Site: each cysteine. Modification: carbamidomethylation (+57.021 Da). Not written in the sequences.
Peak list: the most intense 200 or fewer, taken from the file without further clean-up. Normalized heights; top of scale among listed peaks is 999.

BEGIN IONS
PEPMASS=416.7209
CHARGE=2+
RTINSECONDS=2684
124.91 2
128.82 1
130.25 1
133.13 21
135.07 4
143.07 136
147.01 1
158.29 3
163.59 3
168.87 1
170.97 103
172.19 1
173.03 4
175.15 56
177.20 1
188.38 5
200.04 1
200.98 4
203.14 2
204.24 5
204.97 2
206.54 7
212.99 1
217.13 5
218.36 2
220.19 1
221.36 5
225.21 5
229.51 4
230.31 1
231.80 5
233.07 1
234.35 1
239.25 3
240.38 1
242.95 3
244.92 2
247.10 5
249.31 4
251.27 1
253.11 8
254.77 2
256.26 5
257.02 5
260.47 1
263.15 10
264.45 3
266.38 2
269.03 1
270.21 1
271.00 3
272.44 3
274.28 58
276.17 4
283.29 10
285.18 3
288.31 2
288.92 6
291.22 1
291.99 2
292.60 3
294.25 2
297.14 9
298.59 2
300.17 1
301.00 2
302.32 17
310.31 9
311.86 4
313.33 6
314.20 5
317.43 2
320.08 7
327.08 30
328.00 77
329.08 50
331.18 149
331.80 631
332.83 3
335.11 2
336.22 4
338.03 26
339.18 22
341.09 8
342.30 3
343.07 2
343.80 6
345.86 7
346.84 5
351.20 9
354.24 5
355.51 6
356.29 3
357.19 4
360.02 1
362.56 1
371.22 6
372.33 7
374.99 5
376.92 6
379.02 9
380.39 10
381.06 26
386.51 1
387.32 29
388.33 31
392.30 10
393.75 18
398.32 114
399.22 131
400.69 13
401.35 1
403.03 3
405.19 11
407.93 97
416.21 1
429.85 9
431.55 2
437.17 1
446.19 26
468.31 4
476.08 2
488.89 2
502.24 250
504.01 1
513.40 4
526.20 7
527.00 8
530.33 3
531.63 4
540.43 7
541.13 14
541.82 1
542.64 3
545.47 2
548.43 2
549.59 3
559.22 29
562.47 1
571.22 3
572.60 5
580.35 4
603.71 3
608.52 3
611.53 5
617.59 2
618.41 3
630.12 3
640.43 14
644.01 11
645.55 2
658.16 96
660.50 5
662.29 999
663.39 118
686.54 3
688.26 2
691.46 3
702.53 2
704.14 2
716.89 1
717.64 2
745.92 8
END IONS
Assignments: 175.15 y1; 274.28 y2; 387.32 y3; 502.24 y4; 662.29 y5; 331.80 y5(2+); 388.33 y6(2+); 170.97 b2; 331.18 b3; 446.19 b4; 559.22 b5; 143.07 a2; 407.93 precursor-H2O(2+); 663.39 y5+i
First choice: GICDIVR
How sure: secure
Modifications: only the fixed ones | Chemical formula: C34H61N11O11S | Theoretical neutral mass: 831.4273 Da | Error: -0.0 ppm | Organism: Nephila pilipes | Neutral mass: 831.427 Da

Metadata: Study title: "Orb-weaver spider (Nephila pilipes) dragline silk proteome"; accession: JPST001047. This sample is of Nephila pilipes origin. The sample: material: dragline silk. Protein digestion was performed with trypsin. Instrument used: LTQ Orbitrap. MS2 resolution: low (0.5 m/z tolerance).